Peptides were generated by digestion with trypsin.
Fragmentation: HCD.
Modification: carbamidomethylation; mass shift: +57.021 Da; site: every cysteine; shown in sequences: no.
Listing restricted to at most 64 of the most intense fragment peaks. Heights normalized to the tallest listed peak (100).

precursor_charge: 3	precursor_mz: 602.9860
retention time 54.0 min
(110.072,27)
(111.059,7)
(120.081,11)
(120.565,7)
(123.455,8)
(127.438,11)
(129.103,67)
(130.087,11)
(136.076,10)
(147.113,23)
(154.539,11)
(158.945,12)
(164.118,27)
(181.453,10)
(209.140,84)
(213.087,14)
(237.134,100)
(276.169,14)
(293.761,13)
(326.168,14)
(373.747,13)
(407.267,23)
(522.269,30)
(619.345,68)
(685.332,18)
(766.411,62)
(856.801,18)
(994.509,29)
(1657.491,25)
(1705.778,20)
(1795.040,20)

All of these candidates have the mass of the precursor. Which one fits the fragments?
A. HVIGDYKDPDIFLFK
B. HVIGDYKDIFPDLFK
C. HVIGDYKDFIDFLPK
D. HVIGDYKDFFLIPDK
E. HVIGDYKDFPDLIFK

Best fit: B
The counts of b and y ions that match are 6 for A, 8 for B, 6 for C, 5 for D and 6 for E.

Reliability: 0.99
Assignments: imm(H) 110.072, imm(F) 120.081, y1-H2O 129.103, y1-NH3 130.087, imm(Y) 136.076, y1 147.113, a2 209.140, PD internal 213.087, b2 237.134, y2-H2O 276.169, y3 407.267, b5 522.269, y5 619.345, b6 685.332, y6 766.411, y8 994.509